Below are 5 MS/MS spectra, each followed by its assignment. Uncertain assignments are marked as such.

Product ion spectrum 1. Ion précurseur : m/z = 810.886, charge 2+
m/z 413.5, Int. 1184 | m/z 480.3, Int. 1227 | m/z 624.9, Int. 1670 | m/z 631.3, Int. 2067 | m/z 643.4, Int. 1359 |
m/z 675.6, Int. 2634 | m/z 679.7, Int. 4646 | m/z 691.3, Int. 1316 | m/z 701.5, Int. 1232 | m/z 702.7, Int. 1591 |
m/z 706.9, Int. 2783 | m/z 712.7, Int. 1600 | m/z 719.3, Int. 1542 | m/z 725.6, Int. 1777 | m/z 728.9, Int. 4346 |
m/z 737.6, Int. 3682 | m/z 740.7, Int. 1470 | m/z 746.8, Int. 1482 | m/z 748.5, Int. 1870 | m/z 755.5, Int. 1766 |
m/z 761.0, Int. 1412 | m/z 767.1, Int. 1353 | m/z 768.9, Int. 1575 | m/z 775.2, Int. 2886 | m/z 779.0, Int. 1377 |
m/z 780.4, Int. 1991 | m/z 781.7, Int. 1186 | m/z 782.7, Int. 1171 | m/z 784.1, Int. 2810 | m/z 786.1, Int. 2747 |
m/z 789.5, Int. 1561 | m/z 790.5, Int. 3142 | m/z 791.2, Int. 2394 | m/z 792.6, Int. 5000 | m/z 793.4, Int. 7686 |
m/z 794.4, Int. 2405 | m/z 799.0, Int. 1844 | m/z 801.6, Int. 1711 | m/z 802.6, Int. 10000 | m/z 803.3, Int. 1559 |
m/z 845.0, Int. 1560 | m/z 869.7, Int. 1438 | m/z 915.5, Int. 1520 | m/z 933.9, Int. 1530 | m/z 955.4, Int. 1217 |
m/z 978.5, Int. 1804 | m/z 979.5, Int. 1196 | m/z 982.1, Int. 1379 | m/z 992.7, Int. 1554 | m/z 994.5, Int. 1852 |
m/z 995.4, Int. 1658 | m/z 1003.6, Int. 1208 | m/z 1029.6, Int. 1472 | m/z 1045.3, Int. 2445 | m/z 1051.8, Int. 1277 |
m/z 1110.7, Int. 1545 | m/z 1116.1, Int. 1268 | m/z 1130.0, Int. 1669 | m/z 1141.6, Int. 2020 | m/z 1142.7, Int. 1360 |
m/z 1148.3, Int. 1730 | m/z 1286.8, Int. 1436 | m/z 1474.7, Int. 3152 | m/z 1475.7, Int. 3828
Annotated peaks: no assignments
Proposed peptides: no confident match
Neutral mass: 1619.757 Da

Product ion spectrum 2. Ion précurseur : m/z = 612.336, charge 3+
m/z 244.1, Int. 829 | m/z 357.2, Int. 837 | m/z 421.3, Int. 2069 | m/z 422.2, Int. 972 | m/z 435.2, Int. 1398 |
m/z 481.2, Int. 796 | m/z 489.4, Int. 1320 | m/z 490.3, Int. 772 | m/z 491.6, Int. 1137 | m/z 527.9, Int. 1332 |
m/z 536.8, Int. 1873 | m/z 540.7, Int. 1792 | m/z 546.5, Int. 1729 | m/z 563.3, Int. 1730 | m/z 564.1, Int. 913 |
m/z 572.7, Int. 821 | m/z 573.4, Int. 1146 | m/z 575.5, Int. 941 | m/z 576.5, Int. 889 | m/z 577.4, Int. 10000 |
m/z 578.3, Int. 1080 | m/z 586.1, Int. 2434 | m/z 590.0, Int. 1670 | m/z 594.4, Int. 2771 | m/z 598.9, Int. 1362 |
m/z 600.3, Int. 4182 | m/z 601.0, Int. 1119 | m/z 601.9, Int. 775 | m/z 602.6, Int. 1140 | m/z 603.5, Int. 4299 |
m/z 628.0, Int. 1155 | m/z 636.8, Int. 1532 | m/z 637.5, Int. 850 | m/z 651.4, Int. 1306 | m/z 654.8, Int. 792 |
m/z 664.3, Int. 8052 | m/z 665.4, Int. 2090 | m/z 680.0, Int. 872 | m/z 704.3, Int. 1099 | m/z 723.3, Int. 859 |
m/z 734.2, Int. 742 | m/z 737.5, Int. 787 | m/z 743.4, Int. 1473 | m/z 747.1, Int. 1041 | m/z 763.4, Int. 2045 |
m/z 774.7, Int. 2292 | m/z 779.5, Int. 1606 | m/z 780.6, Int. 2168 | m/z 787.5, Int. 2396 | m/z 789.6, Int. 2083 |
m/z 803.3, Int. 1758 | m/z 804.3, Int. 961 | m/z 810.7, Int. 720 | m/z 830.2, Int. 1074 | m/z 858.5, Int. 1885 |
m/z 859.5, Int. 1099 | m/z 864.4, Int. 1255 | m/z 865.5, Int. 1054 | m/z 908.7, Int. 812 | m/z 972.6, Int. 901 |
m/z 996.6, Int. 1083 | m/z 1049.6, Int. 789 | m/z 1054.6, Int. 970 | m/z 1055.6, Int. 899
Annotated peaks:
435.2 y3
563.3 y4
664.3 y5
763.4 y6
864.4 y7
489.4 y8^2+
789.6 y14^2+
858.5 b9
536.8 b11^2+
636.8 b13^2+
774.7 b15^2+
1054.6 b11-18
577.4 b12-18^2+
628.0 b13-18^2+
665.4 y5 isotope
859.5 b9 isotope
Proposed peptides:
  TGVTATDLVLTVTQM[+15.9949]LR	very likely, 90%
Molecular formula: C78H139N21O27S | Calculated monoisotopic mass: 1833.9870 Da | From protein: Aconitate hydratase (KP509_20G029300, A0A8T2SEQ8) | Neutral mass: 1833.986 Da

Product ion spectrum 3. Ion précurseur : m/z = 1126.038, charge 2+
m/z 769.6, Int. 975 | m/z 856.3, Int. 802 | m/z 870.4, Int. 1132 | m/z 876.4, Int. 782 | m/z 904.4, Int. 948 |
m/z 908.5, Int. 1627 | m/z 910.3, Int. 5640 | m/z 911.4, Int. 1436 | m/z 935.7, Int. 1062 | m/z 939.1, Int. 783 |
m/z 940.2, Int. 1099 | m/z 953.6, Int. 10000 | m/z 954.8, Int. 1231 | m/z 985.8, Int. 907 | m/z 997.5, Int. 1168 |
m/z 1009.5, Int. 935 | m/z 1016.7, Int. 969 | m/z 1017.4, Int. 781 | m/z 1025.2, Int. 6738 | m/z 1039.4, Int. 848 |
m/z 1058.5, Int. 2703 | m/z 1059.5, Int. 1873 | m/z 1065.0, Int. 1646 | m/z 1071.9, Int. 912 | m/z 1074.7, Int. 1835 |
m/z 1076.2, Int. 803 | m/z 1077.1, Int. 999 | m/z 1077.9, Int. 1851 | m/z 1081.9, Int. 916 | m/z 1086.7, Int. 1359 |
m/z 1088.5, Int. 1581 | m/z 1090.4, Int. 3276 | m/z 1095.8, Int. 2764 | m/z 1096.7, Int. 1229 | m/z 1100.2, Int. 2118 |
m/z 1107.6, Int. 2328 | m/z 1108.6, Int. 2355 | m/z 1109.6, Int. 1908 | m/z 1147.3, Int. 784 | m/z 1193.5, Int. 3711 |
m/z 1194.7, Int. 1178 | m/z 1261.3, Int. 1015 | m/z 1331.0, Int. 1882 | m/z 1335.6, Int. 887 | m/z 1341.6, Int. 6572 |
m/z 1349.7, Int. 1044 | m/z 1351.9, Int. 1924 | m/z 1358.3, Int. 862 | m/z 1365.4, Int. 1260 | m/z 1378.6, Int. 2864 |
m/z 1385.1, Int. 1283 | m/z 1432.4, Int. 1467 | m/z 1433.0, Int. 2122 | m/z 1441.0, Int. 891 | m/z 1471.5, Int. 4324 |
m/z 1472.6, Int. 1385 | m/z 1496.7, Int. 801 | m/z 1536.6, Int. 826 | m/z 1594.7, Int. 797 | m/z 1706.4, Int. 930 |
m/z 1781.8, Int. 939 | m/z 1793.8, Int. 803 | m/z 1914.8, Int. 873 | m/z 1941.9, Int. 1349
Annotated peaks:
910.3 y9
1193.5 y12
1349.7 y13
1025.2 y19^2+
1090.4 y20^2+
1058.5 b9
1341.6 b12
1941.9 b19
911.4 y9 isotope
1059.5 b9 isotope
1194.7 y12 isotope
Proposed peptides:
  AMPNMLMLRPADGNETAGAYK	very likely, 90%
Molecular formula: C95H155N27O30S3 | Calculated monoisotopic mass: 2250.0595 Da | From protein: transketolase (KP509_07G039000, A0A8T2UDM8) | Neutral mass: 2250.061 Da

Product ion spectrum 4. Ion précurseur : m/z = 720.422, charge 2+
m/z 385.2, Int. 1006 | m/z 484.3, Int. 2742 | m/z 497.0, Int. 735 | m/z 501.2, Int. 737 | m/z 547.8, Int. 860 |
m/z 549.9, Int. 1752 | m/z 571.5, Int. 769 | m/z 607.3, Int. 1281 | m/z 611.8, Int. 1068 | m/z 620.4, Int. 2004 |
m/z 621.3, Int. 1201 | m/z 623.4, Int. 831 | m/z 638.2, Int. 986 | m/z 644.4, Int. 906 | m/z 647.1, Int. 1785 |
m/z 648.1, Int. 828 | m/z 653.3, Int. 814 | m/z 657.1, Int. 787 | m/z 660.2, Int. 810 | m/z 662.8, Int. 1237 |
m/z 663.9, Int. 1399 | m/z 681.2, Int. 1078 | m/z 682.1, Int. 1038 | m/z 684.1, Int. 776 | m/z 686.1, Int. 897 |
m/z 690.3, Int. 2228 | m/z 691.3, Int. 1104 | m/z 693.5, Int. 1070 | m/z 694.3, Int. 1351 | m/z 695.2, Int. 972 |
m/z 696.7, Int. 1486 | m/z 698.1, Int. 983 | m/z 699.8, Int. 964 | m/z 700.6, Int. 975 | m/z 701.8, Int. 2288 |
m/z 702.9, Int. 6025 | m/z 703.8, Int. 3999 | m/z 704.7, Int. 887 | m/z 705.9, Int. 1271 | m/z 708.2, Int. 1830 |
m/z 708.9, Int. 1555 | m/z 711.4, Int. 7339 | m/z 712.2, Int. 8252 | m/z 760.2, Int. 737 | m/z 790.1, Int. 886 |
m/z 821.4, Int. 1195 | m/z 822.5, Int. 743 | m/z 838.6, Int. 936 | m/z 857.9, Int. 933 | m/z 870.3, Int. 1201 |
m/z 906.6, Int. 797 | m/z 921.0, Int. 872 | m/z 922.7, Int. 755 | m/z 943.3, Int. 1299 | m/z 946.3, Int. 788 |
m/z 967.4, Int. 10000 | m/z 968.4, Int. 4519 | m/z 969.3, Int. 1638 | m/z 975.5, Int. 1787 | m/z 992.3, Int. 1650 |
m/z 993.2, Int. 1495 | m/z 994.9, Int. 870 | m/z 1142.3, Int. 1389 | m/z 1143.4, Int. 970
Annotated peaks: no assignments
Proposed peptides: not identified
Neutral mass: 1438.829 Da

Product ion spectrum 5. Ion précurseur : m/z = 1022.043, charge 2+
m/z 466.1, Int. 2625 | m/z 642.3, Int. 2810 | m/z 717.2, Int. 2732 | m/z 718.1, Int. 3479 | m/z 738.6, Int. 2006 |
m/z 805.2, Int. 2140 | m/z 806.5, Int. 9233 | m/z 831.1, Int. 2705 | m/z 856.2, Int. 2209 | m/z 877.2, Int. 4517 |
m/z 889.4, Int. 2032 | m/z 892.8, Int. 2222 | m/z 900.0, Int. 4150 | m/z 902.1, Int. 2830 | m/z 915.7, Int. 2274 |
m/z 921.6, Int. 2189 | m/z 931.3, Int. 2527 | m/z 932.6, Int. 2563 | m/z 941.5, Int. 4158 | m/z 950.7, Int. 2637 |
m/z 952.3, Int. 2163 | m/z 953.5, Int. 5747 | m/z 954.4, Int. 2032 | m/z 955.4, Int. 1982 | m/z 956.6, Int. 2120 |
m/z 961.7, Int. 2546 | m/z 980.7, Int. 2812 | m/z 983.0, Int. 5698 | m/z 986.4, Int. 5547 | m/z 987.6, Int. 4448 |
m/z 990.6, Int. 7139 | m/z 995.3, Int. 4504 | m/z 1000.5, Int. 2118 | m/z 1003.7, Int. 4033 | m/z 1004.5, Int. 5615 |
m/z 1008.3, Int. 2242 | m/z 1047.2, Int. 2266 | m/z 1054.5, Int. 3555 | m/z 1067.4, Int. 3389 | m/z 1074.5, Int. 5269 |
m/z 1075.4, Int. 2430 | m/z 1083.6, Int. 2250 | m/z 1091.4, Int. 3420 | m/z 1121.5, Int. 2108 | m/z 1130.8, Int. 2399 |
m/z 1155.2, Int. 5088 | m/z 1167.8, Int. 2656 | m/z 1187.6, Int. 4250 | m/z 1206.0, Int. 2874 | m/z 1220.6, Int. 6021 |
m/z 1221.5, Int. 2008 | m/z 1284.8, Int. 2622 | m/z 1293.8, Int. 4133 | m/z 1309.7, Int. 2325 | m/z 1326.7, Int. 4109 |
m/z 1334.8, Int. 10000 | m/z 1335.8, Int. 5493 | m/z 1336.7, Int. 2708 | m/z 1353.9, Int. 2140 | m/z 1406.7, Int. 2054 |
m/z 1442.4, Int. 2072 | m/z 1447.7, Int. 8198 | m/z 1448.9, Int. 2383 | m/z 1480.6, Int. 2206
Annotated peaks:
1074.5 y10
1187.6 y11
1334.8 y12
1447.7 y13
1326.7 b12
466.1 b5-17
1309.7 b12-17
1075.4 y10 isotope
1335.8 y12 isotope
1448.9 y13 isotope
Proposed peptides:
  ENAPAIIFIDEIDAIATAR	likely, 70%
  something else	long shot, 30%
Neutral mass: 2042.071 Da

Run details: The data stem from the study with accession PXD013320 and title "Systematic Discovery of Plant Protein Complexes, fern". The specimen is from Ceratopteris richardii. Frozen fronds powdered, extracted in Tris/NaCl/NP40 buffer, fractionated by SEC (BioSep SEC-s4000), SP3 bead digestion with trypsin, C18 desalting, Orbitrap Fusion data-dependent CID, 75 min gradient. Protease for the digest: trypsin. Recorded on Orbitrap Fusion. The fragment scans are low resolution (about ±0.5 m/z).